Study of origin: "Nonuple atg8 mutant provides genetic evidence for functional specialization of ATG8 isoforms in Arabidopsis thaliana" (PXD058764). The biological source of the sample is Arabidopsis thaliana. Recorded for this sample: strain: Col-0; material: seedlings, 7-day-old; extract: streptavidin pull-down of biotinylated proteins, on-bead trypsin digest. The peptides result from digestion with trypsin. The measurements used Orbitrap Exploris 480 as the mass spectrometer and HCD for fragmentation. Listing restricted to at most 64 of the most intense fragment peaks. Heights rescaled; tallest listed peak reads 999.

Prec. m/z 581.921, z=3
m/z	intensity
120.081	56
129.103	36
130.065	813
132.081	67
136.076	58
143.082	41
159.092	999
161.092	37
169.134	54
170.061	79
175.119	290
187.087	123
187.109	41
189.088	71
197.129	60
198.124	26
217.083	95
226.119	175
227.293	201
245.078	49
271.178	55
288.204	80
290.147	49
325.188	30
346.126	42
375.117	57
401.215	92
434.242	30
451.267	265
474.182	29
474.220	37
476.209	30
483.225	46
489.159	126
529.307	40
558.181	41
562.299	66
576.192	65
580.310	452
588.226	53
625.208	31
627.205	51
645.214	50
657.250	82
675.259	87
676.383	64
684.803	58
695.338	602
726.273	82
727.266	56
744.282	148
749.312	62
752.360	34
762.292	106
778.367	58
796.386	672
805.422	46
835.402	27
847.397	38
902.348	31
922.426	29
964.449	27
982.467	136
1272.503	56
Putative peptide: VPQC[Methylthio]NSSWTDEYIR - near certain, 99%
PTMs: methylthio (MMTS) blocking on C4 | Matched intensity: 68% | Bonds covered: 12 of 13 | Order not fixed by the main ion series: V1-P2
What each peak is: 159.092 -> imm(W); 796.386 -> y6; 695.338 -> y5; 580.310 -> y4; 175.119 -> y1; 451.267 -> y3; 226.119 -> internal PQ; 744.282 -> b7-H2O; 982.467 -> y7; 489.159 -> internal PQC[Methylthio]N; 762.292 -> b7; 217.083 -> internal TD; 675.259 -> b6; 657.250 -> b6-H2O; 288.204 -> y2; 189.088 -> internal TD-CO; 562.299 -> y4-H2O; 576.192 -> internal PQC[Methylthio]NS; 197.129 -> b2; 136.076 -> imm(Y); 778.367 -> y6-H2O; 375.117 -> internal PQC[Methylthio]; 271.178 -> y2-NH3; 169.134 -> a2; 588.226 -> b5; 245.078 -> internal DE; 483.225 -> y7-NH3 2+; 346.126 -> internal TDE; 434.242 -> y3-NH3; 325.188 -> b3; 474.182 -> b4; 964.449 -> y7-H2O; 198.124 -> internal PQ-CO